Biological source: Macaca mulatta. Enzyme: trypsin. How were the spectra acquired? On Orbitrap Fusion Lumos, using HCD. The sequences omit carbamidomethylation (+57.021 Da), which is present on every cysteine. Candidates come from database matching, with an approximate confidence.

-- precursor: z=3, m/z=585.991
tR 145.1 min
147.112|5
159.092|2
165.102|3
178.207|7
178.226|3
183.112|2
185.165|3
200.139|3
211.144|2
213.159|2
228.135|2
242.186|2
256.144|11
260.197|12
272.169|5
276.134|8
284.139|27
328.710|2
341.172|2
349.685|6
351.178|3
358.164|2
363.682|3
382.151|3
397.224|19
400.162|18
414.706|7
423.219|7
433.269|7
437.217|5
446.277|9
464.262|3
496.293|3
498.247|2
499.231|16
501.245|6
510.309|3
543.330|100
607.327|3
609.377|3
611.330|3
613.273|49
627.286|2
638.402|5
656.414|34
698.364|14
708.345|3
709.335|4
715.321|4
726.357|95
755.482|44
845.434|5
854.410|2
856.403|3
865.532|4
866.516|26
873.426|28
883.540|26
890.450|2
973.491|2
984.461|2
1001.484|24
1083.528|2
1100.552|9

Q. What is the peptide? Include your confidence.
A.
  DFHVNLFQVLPWLK	0.99

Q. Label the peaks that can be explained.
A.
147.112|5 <y1>
159.092|2 <imm W>
165.102|3 <?>
178.207|7 <?>
178.226|3 <?>
183.112|2 <?>
185.165|3 <VL-CO internal>
200.139|3 <NL-CO internal>
211.144|2 <LP internal>
213.159|2 <VL internal>
228.135|2 <NL internal>
242.186|2 <y2-H2O>
256.144|11 <PW-CO internal>
260.197|12 <y2>
272.169|5 <y4++>
276.134|8 <FQ internal>
284.139|27 <PW internal>
328.710|2 <y5++>
341.172|2 <?>
349.685|6 <?>
351.178|3 <HVN internal>
358.164|2 <?>
363.682|3 <b6++>
382.151|3 <b3-H2O>
397.224|19 <LPW internal>
400.162|18 <b3>
414.706|7 <?>
423.219|7 <?>
433.269|7 <?>
437.217|5 <b7++>
446.277|9 <y3>
464.262|3 <HVNL internal>
496.293|3 <VLPW internal>
498.247|2 <FHVN internal>
499.231|16 <b4>
501.245|6 <b8++>
510.309|3 <LPWL internal>
543.330|100 <y4>
607.327|3 <b10++>
609.377|3 <?>
611.330|3 <?>
613.273|49 <b5>
627.286|2 <?>
638.402|5 <?>
656.414|34 <y5>
698.364|14 <a6>
708.345|3 <b6-H2O>
709.335|4 <b6-NH3>
715.321|4 <?>
726.357|95 <b6>
755.482|44 <y6>
845.434|5 <a7>
854.410|2 <?>
856.403|3 <b7-NH3>
865.532|4 <?>
866.516|26 <y7-NH3>
873.426|28 <b7>
883.540|26 <y7>
890.450|2 <?>
973.491|2 <a8>
984.461|2 <b8-NH3>
1001.484|24 <b8>
1083.528|2 <b9-NH3>
1100.552|9 <b9>